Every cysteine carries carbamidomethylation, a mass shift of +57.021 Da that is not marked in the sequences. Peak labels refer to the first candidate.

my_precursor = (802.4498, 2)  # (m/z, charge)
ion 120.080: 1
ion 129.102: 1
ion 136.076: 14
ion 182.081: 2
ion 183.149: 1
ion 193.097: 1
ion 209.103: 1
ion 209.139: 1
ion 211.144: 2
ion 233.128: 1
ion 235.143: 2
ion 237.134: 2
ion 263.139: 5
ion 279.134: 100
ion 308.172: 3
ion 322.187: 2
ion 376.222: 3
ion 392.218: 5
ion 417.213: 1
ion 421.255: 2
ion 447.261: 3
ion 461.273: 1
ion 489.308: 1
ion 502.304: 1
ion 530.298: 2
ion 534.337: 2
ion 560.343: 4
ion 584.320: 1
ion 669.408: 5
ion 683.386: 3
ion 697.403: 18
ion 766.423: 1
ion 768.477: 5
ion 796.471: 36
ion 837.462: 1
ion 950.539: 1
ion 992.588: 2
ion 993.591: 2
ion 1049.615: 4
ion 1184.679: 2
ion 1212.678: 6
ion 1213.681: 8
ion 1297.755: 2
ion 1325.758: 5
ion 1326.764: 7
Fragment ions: 182.081 (y1 +Y), 279.134 (y2 +P), 392.218 (y3 +L), 263.139 (b2 +VY), 376.222 (b3 +I), 489.308 (b4 +I), 560.343 (b5 +A), 697.403 (b6 +H), 796.471 (b7 +V), 447.261 (b8++ +P), 992.588 (b9 +V), 1049.615 (b10 +G), 1212.678 (b11 +Y), 1325.758 (b12 +L), 235.143 (a2), 669.408 (a6), 768.477 (a7), 1184.679 (a11), 183.149 (LP-CO internal), 209.103 (AH internal), 209.139 (HV-CO internal), 211.144 (LP internal), 237.134 (HV internal), 308.172 (AHV internal), 322.187 (IAH internal), 417.213 (PVGY internal), 421.255 (IAHV internal), 461.273 (YIIA internal), 530.298 (PVGYL internal), 136.076 (imm Y), 993.591 (b9 M+1), 1213.681 (b11 M+1), 1326.764 (b12 M+1)
Candidates:
- VYIIAHVPVGYLPY	99%
Formula: C81H118N16O18
Calculated mass: 1602.8810 Da
Mass error: +2.5 ppm
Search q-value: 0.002
Protein's organism: Mus musculus
Observed mass: 1602.885 Da
Order taken from the database: V1-Y2

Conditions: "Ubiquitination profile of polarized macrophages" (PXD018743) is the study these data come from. The sample analysed here came from Mus musculus. Sample conditions: material: macrophages; treatment: lipopolysaccharide; extract: K-ε-GG ubiquitin remnant peptide enrichment. Digestion protease: trypsin. The fragmentation method was HCD, and the measurements were made on Q Exactive.